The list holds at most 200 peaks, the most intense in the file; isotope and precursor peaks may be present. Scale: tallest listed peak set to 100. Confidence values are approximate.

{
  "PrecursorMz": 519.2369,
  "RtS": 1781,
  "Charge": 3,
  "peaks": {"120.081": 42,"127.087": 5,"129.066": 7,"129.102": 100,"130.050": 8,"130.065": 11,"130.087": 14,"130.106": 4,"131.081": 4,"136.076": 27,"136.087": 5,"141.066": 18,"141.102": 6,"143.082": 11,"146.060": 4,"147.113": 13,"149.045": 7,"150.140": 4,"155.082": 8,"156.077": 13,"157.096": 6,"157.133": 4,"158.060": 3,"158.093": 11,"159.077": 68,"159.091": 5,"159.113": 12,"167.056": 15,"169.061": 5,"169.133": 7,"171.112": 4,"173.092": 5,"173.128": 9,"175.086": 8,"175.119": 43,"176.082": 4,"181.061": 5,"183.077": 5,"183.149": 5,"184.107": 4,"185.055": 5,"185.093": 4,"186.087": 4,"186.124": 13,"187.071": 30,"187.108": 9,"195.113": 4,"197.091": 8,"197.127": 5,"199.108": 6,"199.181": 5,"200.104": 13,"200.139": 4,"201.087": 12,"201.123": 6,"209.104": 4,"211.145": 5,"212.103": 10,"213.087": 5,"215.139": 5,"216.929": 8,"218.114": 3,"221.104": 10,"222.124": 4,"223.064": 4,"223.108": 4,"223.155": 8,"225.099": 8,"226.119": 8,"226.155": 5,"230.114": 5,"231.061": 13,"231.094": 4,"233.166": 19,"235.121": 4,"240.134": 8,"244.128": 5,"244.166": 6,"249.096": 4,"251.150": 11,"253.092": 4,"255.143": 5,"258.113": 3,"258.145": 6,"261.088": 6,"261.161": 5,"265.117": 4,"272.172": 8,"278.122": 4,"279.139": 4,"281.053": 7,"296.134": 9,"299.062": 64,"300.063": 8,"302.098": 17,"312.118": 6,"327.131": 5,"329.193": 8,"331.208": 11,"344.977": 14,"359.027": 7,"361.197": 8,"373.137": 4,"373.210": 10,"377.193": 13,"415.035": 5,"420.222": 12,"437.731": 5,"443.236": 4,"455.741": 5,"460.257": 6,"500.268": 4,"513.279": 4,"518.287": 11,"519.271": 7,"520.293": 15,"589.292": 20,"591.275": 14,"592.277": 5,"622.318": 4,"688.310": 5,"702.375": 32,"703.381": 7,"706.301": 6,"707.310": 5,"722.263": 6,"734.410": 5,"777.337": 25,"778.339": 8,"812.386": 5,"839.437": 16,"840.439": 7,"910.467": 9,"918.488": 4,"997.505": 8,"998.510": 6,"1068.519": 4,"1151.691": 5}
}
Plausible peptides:
1) DADDAASAHIEEGVR 0.99
PTMs: none
Molecular formula: C62H98N20O27
Error: -1.4 ppm
Explained intensity: 25%
Bond coverage: 9 of 14
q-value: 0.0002
Measured neutral mass: 1554.689 Da
Order taken from the database: D1-A2, D4-A6, G13-V14
Ions assigned:
158.093 → y(1)-NH3
159.077 → a(2)
169.061 → b(2)-H2O
175.119 → y(1)
187.071 → b(2)
212.103 → internal-AAS-H2O
230.114 → internal-AAS
296.134 → internal-SAH
302.098 → b(3)
331.208 → y(3)
373.137 → internal-ADDA
420.222 → y(7)^2+
455.741 → y(8)^2+
589.292 → y(5)
702.375 → y(6)
703.381 → y(6) isotope
839.437 → y(7)
840.439 → y(7) isotope
910.467 → y(8)
997.505 → y(9)
998.510 → y(9) isotope

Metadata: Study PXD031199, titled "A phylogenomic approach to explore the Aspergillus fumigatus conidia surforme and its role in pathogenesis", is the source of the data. Trypsin shaving of the conidial surface of four Aspergillus species (A. fumigatus, A. fischeri, A. oerlinghausenensis, A. lentulus) in resting and swollen (4 h germinated) conidia. The aim is to find surface proteins unique to A. fumigatus. Three biological replicates per species. Cleavage enzyme: trypsin. What were the spectra measured on? Q Exactive HF.